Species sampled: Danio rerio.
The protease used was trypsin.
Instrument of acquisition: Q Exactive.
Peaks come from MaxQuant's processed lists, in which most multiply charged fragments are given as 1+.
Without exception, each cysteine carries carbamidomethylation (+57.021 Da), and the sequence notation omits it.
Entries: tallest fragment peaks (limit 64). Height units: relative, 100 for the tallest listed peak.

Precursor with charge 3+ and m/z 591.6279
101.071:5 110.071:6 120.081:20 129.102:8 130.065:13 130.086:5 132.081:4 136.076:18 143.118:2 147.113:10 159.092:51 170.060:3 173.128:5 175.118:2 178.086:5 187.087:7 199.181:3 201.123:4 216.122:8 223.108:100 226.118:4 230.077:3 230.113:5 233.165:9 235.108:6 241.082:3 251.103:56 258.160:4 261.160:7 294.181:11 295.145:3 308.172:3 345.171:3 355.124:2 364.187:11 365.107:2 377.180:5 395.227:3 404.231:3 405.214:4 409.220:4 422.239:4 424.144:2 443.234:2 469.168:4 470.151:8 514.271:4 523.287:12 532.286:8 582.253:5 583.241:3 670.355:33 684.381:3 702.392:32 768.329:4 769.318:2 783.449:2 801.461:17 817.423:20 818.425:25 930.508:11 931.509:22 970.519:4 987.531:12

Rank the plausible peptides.
QENDLWWVGLHTFK 99%

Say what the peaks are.
- 147.113: y1 +K
- 294.181: y2 +F
- 395.227: y3 +T
- 532.286: y4 +H
- 702.392: y6 +GL
- 801.461: y7 +V
- 987.531: y8 +W
- 129.102: y1-18
- 130.086: y1-17
- 514.271: y4-18
- 684.381: y6-18
- 783.449: y7-18
- 970.519: y8-17
- 241.082: b2-17
- 355.124: b3-17
- 469.168: b4-18
- 470.151: b4-17
- 582.253: b5-18
- 583.241: b5-17
- 768.329: b6-18
- 769.318: b6-17
- 101.071: a1
- 230.113: a2
- 308.172: GLH internal
- 409.220: GLHT internal
- 110.071: imm. H
- 120.081: imm. F
- 159.092: imm. W

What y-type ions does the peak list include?
y1, y2, y3, y4, y6, y7 and y8.

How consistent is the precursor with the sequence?
Since the calculated m/z is 591.6300, the error works out to -3.6 ppm.